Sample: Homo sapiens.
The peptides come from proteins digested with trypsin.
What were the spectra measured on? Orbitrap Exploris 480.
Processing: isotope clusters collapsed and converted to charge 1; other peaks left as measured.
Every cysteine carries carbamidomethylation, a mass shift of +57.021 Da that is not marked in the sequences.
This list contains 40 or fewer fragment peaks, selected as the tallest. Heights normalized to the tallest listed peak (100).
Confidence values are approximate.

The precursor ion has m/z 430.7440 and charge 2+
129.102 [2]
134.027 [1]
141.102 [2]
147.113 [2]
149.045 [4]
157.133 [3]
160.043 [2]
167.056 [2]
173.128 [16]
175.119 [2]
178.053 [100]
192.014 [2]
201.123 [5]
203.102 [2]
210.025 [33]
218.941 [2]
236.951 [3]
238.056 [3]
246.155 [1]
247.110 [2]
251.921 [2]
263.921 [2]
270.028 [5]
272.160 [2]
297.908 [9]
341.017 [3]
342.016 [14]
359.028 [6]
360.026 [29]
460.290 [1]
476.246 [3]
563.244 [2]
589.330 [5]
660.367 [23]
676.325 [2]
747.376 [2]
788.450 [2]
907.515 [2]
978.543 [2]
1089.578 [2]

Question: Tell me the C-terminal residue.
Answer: R, that is, arginine.

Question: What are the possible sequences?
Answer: TVALTEAR
Confidence: 0.99
Competing matches: none

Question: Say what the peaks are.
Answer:
a2 173.128
y1 175.119
b2 201.123
y2 246.155
b3 272.160
y4 476.246
y5 589.330
y6 660.367

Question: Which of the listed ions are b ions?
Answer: b2 and b3.

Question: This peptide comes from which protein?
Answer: Ubiquitin carboxyl-terminal hydrolase 20 (USP20, Q9Y2K6), residues 254 to 261.

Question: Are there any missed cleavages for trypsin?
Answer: Zero.

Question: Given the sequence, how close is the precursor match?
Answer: Calc. m/z 430.7454, error -3.3 ppm.